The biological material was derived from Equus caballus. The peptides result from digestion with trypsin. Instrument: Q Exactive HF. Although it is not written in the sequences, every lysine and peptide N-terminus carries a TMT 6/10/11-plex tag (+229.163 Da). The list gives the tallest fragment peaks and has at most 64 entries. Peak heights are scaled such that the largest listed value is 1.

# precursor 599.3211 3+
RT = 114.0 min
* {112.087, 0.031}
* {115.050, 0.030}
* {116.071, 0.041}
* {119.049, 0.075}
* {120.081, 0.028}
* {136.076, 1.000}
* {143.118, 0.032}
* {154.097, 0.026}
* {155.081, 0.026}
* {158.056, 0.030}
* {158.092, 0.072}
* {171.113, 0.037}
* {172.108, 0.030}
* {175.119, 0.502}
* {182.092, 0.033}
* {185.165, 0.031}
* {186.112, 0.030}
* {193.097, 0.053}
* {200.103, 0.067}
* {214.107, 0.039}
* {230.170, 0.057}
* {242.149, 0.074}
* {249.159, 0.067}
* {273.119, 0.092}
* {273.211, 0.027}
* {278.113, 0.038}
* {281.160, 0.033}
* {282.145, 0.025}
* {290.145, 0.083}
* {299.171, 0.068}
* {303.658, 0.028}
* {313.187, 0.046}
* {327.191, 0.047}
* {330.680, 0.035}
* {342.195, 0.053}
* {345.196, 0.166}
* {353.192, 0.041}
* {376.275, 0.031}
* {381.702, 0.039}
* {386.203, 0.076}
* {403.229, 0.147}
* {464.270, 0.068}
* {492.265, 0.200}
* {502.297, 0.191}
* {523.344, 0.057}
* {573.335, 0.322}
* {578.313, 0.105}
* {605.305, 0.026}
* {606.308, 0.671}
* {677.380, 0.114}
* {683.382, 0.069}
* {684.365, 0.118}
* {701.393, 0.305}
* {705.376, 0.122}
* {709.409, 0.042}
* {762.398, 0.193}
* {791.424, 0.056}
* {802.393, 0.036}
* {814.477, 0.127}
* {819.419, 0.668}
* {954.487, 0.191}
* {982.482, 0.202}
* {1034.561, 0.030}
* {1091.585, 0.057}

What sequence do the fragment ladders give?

For precursor m/z 599.3211 and charge 3+: neutral mass 1794.941 Da.

y ladder (C-terminus first), start = water + proton (19.018):
y1 175.119: +156.101 = R
y2 290.145: +115.026 = D
y3 403.229: +113.084 = L/I
y4 502.297: +99.068 = V
y5 573.335: +71.038 = A
y6 701.393: +128.058 = Q
y7 814.477: +113.084 = L/I
y9 1034.561: +220.084 = a gap that could be G + Y
y10 1091.585: +57.024 = G
Whole peptide (MH+) minus the last y ion: 704.36 = unidentified residues

With a proton (1.007) as the starting point, the b ladder from the N-terminus reads:
b1 345.196: +344.189 = D with the terminal +229.16
b2 492.265: +147.069 = F
b3 606.308: +114.043 = N
b4 705.376: +99.068 = V
b5 762.398: +57.022 = G
b6 819.419: +57.021 = G
b7 982.482: +163.063 = Y

Matched to DFNVGGYIQAVLDR, 1794.947 Da calc. These steps cannot tell L from I.

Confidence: secure, 99%
Annotated peaks: immonium R-NH3 = 112.087; internal GG = 115.050; immonium F = 120.081; immonium Y = 136.076; internal AV-CO = 143.118; y1-NH3 = 158.092; internal AV = 171.113; internal QA-CO = 172.108; y1 = 175.119; internal QA = 200.103; whole tag = 230.170; internal IQ = 242.149; y2-NH3 = 273.119; internal GGY = 278.113; y2 = 290.145; internal QAV = 299.171; internal IQA = 313.187; y6-H2O++ = 342.195; b1 = 345.196; y3-NH3 = 386.203; y3 = 403.229; a2 = 464.270; b2 = 492.265; y4 = 502.297; y5 = 573.335; a3 = 578.313; b3 = 606.308; a4 = 677.380; y6-H2O = 683.382; y6-NH3 = 684.365; y6 = 701.393; b4 = 705.376; b5 = 762.398; a6 = 791.424; b6-NH3 = 802.393; y7 = 814.477; b6 = 819.419; a7 = 954.487; b7 = 982.482; y9 = 1034.561; y10 = 1091.585